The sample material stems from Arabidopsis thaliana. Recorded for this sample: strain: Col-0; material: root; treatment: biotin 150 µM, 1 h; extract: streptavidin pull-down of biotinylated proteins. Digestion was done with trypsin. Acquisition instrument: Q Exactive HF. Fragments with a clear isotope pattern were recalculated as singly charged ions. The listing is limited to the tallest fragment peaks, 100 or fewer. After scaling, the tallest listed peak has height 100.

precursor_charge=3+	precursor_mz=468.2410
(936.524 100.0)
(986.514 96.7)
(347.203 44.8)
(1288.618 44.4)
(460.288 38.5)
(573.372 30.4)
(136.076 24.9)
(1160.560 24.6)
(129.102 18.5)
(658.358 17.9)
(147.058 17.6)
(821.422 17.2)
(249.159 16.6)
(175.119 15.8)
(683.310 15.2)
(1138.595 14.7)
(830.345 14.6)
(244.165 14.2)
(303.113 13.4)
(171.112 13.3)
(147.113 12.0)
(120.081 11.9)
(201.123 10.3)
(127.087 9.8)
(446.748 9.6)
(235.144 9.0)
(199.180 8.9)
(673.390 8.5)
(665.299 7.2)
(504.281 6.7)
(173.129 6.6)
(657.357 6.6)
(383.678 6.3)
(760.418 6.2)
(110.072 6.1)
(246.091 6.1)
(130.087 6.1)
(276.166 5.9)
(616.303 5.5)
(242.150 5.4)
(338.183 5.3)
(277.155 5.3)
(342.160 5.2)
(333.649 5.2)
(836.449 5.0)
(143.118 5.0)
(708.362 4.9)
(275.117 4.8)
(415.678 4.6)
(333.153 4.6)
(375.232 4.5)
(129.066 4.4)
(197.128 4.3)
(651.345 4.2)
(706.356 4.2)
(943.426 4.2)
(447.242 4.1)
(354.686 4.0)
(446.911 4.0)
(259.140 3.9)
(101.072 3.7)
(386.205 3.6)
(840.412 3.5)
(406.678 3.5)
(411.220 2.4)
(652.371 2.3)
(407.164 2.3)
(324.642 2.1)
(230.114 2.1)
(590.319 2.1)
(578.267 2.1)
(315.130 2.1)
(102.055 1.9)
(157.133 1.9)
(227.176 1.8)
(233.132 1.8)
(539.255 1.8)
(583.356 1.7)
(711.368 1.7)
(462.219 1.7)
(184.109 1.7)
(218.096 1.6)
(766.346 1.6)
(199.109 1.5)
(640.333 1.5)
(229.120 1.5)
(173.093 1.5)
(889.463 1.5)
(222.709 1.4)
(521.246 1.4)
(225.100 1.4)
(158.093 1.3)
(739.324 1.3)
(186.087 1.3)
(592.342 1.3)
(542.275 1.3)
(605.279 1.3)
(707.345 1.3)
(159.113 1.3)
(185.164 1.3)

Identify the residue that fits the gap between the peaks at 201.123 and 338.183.
The gap is 137.060, which matches histidine (H), residue mass 137.059.

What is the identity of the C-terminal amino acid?
Arginine, written R.

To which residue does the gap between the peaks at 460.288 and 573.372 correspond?
The two peaks differ by 113.084; this matches leucine or isoleucine (L/I), residue mass 113.084.

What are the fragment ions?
{"y1 +R": 175.119, "y2 +T": 276.166, "y3 +A": 347.203, "y4 +L": 460.288, "y5 +L": 573.372, "b2 +SL": 201.123, "b3 +H": 338.183, "b5 +SN": 539.255, "b7 +SG": 683.310, "b7 2+": 342.160, "b8 +M(ox)": 830.345, "b8 2+": 415.678, "b9 +L": 943.426, "y1-NH3": 158.093, "y2-NH3": 259.140, "y11-CH4SO": 1138.595, "b5-H2O": 521.246, "b7-H2O": 665.299, "b7-H2O 2+": 333.153, "b7-NH3 2+": 333.649, "b8-CH4SO": 766.346, "b8-NH3 2+": 407.164, "a2": 173.129, "precursor-CH4SO 3+": 446.911, "imm H": 110.072, "precursor-CH4SO 3+ 13C": 447.242}

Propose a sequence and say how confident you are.
SLHSNSGM(ox)LLATR (near certain)

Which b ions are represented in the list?
b2, b3, b5, b7, b8 and b9.

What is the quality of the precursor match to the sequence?
-1.6 ppm, based on a calculated m/z of 468.2418.

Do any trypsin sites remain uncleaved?
It has none.